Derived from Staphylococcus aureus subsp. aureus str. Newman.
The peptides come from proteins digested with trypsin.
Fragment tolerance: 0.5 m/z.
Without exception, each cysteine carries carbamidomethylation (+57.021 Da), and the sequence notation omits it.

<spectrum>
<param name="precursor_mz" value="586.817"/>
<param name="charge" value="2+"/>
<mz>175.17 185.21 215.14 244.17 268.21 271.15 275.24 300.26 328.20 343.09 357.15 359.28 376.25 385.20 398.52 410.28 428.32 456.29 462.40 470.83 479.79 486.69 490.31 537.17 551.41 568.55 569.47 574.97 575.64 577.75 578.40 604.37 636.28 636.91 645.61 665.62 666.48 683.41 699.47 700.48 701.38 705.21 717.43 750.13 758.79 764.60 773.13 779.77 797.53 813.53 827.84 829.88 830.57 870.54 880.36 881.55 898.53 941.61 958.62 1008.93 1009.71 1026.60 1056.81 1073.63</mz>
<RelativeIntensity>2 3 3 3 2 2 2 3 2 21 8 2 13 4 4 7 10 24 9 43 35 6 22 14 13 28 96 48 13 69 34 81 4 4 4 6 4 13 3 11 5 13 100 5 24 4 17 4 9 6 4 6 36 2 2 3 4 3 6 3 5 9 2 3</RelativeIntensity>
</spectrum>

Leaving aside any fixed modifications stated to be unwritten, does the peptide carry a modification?
No modifications to list.

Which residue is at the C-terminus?
Lysine [K].

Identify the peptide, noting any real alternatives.
VDQLLNNTQK, firm

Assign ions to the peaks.
m/z 717.43: y6+
m/z 569.47: b5+
m/z 604.37: y5+
m/z 577.75: precursor-H2O++
m/z 470.83: y8-H2O++
m/z 830.57: y7+
m/z 479.79: y8++
m/z 456.29: b4+
m/z 490.31: y4+
m/z 343.09: b3+
m/z 376.25: y3+
m/z 683.41: b6+
m/z 551.41: b5-H2O+
m/z 700.48: y6-NH3+
m/z 428.32: a4+
m/z 797.53: b7+
m/z 1026.60: b9+
m/z 958.62: y8+
m/z 813.53: y7-NH3+
m/z 701.38: y6-NH3+ M+1
m/z 898.53: b8+
m/z 215.14: b2+
m/z 699.47: y6-H2O+
m/z 941.61: y8-NH3+
m/z 1073.63: y9+
m/z 881.55: b8-NH3+
m/z 275.24: y2+
m/z 870.54: a8+

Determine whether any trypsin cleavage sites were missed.
Zero missed sites.

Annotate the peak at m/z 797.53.
Assignment for m/z 797.53: b7+, i.e. the first 7 residues (VDQLLNN), charge 1+.

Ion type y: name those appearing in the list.
y2, y3, y4, y5, y6, y7, y8 and y9.